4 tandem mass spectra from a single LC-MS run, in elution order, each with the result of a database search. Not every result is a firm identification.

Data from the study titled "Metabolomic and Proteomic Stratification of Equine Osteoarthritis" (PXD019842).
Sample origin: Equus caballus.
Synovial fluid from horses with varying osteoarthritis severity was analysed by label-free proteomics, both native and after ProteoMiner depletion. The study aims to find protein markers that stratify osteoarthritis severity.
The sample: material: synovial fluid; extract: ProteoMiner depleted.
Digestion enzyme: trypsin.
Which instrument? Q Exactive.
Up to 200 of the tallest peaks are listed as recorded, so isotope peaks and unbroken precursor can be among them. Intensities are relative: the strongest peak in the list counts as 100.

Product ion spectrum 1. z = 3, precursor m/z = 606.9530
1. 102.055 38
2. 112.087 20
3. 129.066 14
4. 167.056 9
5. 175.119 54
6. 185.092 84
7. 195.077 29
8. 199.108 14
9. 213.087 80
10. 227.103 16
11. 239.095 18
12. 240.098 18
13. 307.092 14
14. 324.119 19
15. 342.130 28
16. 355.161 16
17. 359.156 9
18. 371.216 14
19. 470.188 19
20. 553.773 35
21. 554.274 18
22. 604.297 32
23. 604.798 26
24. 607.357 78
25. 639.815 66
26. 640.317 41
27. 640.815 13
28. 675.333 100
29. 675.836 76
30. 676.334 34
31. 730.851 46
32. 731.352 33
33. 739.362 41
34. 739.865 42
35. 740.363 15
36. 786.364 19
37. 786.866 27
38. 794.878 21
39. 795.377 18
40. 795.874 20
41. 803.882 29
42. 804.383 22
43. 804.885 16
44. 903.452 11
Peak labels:
y13(2+) 675.33
a2 185.09
b2 213.09
y13(2+) isotope 675.84
y12(2+) 639.82
y1 175.12
y14-NH3(2+) 730.85
y14(2+) isotope 739.87
y14(2+) 739.36
y12(2+) isotope 640.32
Imm-E 102.06
y10(2+) 553.77
y13(2+) 2nd isotope 676.33
y14-NH3(2+) isotope 731.35
y11(2+) 604.30
b2-H2O 195.08
y15(2+) 803.88
b3 342.13
y11(2+) isotope 604.80
y15(2+) isotope 804.38
y15-H2O(2+) 794.88
y15-H2O(2+) 2nd isotope 795.87
Imm-R-NH3 112.09
b4 470.19
b3-H2O 324.12
y15-H2O(2+) isotope 795.38
y10(2+) isotope 554.27
y15(2+) 2nd isotope 804.89
internal-PE 227.10
internal-PEQ 355.16
y14(2+) 2nd isotope 740.36
internal-PE-CO 199.11
y3-NH3 371.22
y12(2+) 2nd isotope 640.82
y8-NH3 903.45
internal-ATGE 359.16
Proposed peptide: DPEQAATGEC(+57.02)TATVGRR
Confidence: fairly confident
Competing matches: n/a
Matched intensity: 86% | Bonds covered: 7 of 16 | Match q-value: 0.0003 | Protein match: Thiol proteinase inhibitor (KNG1, A0A5F5PUE2) | Location: 97-113

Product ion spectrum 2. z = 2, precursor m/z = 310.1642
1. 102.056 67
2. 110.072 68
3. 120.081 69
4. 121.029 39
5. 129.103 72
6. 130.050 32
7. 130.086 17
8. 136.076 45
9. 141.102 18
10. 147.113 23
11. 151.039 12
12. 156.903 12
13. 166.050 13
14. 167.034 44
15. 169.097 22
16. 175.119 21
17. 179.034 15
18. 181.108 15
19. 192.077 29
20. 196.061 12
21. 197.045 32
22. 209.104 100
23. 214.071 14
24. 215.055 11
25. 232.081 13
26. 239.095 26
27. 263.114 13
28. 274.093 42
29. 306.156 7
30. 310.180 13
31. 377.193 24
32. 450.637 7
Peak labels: no assignments
Proposed peptide: unknown

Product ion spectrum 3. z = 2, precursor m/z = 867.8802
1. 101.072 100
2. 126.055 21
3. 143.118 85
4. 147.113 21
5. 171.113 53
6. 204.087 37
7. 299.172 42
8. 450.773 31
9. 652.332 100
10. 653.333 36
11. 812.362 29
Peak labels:
y6 652.33
Imm-Q 101.07
a2 143.12
b2 171.11
b3 299.17
y6 isotope 653.33
y7 812.36
y1 147.11
Proposed peptide: GLQYEC(+57.02)TAC(+57.02)PSGTYK
Confidence: fairly confident
Competing matches: n/a
Matched intensity: 84% | Bonds covered: 5 of 14 | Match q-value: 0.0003 | Protein match: Sushi, von Willebrand factor type A, EGF and pentraxin domain-containing protein 1 (SVEP1, F6Z058) | Location: 315-329

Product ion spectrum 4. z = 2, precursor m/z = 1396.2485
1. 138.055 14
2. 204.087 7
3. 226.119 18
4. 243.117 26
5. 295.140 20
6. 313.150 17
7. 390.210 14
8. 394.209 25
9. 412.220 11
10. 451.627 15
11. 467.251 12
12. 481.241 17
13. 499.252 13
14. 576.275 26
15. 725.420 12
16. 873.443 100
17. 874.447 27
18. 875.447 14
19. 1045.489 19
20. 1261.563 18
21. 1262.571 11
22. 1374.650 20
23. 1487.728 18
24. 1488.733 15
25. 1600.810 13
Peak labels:
y8 873.44
y8 isotope 874.45
y5 576.28
y13 1374.65
y10 1045.49
internal-PAG 226.12
y12 1261.56
y14 1487.73
internal-PAGS 313.15
y14 isotope 1488.73
y3 390.21
y8 2nd isotope 875.45
y15 1600.81
internal-PAGSVS 499.25
b4 467.25
y12 isotope 1262.57
internal-PAGSV 412.22
Proposed peptide: (-17.03)-QELLPAGSVSLIILLTDGDPTVGETNR
Confidence: fairly confident
Competing matches: n/a
Matched intensity: 73% | Bonds covered: 9 of 26 | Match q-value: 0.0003 | Protein match: Inter-alpha-trypsin inhibitor heavy chain 4 (ITIH4, A0A3Q2H3F6) | Location: 445-471